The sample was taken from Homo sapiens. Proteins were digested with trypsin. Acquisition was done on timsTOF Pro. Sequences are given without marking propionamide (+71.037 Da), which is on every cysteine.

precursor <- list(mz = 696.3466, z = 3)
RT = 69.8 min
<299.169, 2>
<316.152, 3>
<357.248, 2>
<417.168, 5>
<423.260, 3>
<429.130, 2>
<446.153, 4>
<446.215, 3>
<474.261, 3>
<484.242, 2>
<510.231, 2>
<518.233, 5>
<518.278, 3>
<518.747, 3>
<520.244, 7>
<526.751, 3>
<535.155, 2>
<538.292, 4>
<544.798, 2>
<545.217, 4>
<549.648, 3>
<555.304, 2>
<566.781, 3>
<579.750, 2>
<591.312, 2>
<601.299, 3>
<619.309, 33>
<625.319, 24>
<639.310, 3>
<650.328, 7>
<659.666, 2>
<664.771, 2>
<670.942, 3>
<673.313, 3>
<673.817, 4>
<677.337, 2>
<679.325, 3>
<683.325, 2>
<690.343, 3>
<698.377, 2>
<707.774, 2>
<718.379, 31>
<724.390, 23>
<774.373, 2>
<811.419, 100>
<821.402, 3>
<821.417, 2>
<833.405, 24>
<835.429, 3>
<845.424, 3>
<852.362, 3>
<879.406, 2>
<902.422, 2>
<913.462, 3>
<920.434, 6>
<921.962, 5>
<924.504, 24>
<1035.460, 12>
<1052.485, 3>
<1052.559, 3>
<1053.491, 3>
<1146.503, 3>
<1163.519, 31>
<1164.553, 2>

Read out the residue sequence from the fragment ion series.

A neutral mass of 2086.018 Da follows from the precursor at m/z 696.3466 with charge 3+.

From the C-terminus, the y series, with water plus one proton (19.018) as its origin:
y? 423.260: +404.242 = residues left unassigned
y? 538.292: +115.032 = D
y? 625.319: +87.027 = S
y? 724.390: +99.071 = V
y? 811.419: +87.029 = S
y? 924.504: +113.085 = L/I
y? 1052.559: +128.055 = Q
Remainder from the last y ion to MH+: 1034.47 = residues left unassigned

Take a proton (1.007) as the start and read the b series from the N-terminus:
b? 520.244: +519.237 = residues left unassigned
b? 619.309: +99.065 = V
b? 718.379: +99.070 = V
b? 833.405: +115.026 = D
b? 920.434: +87.029 = S
b? 1035.460: +115.026 = D
b? 1163.519: +128.059 = Q

The steps fix {519.237}VVDSDQLSVSD{404.242}, where a mass stands for residues that they leave open. L = Leu or Ile.

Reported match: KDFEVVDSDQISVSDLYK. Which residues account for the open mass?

Gap 519.237 -> KDFE (519.233)
Gap 404.242 -> LYK (404.242)
Peptide mass: 2086.011 Da (calculated).

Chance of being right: 99%
Matched peaks:
- y3, 423.260
- y4, 538.292
- y5, 625.319
- y6, 724.390
- y7, 811.419
- y8, 924.504
- y9, 1052.559
- b4, 520.244
- b5, 619.309
- b6, 718.379
- b7, 833.405
- b8, 920.434
- b9, 1035.460
- b9²⁺, 518.233
- b10, 1163.519
- y9-NH3²⁺, 518.278
- b5-H2O, 601.299
- b8-H2O, 902.422
- b10-NH3, 1146.503
- b12-H2O²⁺, 673.313
- b12-NH3²⁺, 673.817
- a5, 591.312
- prec-H2O³⁺, 690.343
- internal SDL, 316.152
- internal DSDQ, 446.153